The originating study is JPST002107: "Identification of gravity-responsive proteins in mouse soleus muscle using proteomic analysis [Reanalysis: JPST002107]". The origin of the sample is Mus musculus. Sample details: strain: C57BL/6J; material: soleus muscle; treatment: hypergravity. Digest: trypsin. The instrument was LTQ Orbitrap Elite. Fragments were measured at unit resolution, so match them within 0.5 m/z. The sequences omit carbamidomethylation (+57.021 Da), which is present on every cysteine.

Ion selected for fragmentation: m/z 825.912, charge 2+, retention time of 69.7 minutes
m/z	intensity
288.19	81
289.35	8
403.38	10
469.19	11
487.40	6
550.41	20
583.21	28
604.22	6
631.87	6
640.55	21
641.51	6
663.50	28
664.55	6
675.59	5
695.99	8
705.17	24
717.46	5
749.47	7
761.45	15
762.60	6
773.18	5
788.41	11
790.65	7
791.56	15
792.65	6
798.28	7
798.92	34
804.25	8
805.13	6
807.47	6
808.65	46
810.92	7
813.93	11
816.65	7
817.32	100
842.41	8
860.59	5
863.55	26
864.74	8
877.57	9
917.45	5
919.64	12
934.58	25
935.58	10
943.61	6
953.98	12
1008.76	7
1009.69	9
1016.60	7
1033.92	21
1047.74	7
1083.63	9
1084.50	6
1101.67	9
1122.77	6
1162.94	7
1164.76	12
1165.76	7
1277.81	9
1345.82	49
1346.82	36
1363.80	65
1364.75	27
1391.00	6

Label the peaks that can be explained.
288.19 = y2, 403.38 = y3, 550.41 = y4, 663.50 = y5, 791.56 = y6, 919.64 = y7, 1164.76 = y9, 583.21 = y9++, 640.55 = y10++, 705.17 = y11++, 761.45 = y12++, 487.40 = b4, 860.59 = b7, 1101.67 = b9, 1363.80 = b11, 1016.60 = y8-NH3, 695.99 = y11-H2O++, 469.19 = b4-H2O, 842.41 = b7-H2O, 1083.63 = b9-H2O, 817.32 = p-H2O++, 664.55 = y5 iso1, 792.65 = y6 iso1, 1084.50 = b9-H2O iso1, 1165.76 = y9 iso1, 1364.75 = b11 iso1

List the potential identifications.
1. ELEDMNQKLFDLR, confident

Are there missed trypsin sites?
1, on the C-terminal side of K8.

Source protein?
Troponin I, fast skeletal muscle (Tnni2, P13412), residues 92 to 104.